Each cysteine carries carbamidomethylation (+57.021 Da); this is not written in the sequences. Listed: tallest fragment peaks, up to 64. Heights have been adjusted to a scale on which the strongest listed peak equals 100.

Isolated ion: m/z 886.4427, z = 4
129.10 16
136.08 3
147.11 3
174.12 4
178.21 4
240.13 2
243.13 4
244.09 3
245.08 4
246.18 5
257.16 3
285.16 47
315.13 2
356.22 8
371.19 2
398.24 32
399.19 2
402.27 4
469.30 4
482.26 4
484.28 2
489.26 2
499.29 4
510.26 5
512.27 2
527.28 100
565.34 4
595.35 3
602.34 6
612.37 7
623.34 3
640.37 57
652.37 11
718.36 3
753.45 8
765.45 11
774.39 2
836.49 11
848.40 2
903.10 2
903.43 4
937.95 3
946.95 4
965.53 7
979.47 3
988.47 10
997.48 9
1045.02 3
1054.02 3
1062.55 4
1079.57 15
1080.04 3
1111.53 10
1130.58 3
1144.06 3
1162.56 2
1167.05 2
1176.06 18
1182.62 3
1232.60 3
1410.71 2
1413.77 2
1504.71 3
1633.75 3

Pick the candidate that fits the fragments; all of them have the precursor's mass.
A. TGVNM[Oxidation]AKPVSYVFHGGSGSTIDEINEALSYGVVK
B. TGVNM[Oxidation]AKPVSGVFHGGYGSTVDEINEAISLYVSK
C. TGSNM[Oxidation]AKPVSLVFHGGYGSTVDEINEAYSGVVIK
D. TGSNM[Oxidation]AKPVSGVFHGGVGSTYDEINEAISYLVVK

TGVNM[Oxidation]AKPVSYVFHGGSGSTIDEINEALSYGVVK, candidate A.

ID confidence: high
Interpreted peaks:
147.11 y1 +K
246.18 y2 +V
402.27 y4 +GV
565.34 y5 +Y
652.37 y6 +S
765.45 y7 +L
836.49 y8 +A
965.53 y9 +E
1079.57 y10 +N
718.36 b7
1410.71 b13
774.39 b14++ +H
903.43 b18++
946.95 b19++ +S
997.48 b20++ +T
1054.02 b21++ +I
1111.53 b22++ +D
1176.06 b23++ +E
1232.60 b24++ +I
903.10 b26+++ +NE
129.10 y1-H2O
1062.55 y10-NH3
240.13 b3-H2O
937.95 b19-H2O++
988.47 b20-H2O++
1045.02 b21-H2O++
1167.05 b23-H2O++
315.13 int NEA
136.08 immonium Y